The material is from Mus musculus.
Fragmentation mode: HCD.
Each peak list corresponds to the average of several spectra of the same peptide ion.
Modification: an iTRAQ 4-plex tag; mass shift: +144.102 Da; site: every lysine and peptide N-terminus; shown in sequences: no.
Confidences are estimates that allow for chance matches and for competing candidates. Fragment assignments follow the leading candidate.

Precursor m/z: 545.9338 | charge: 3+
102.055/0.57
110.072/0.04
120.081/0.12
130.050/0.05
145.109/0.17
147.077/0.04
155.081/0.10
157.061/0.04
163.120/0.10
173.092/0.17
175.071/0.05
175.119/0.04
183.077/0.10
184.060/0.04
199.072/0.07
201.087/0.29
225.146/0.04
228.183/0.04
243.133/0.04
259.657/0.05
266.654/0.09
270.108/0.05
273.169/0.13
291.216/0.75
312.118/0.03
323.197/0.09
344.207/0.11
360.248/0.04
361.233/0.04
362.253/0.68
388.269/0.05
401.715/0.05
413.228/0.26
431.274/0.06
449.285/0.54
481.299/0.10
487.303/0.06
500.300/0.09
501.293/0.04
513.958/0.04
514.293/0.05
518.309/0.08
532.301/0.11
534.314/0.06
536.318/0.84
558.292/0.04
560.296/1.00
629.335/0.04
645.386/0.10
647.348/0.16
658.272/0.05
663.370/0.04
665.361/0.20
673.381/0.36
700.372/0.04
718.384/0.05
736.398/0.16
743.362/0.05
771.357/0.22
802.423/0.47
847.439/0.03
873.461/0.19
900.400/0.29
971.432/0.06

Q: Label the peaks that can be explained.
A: y1 +K at 291.216 | y2 +A at 362.253 | y3 +S at 449.285 | y3^2 at 225.146 | y4 +S at 536.318 | y5 +E at 665.361 | y6 +A at 736.398 | b1 +Q at 273.169 | b2 +A at 344.207 | b4 +S(+79.97)F at 658.272 | b5 +L at 771.357 | b6 +E at 900.400 | b7 +A at 971.432 | y3-H2O at 431.274 | y4-H2O at 518.309 | y4-H2O^2 at 259.657 | y5-H2O at 647.348 | y6-H2O at 718.384 | b3-H3PO4 at 413.228 | b4-H3PO4 at 560.296 | b5-H3PO4 at 673.381 | b6-H3PO4 at 802.423 | b7-H3PO4 at 873.461 | a5 at 743.362 | internal-SS-CO at 147.077 | internal-SS-H2O at 157.061 | internal-EA-CO at 173.092 | internal-SS at 175.071 | internal-EA-H2O at 183.077 | internal-EA at 201.087 | internal-LE at 243.133 | Imm-E at 102.055 | Imm-F at 120.081 | intact tag at 145.109

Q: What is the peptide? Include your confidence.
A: QAS(+79.97)FLEAESSAK, high, 99%

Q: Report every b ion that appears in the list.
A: b1, b2, b4, b5, b6 and b7.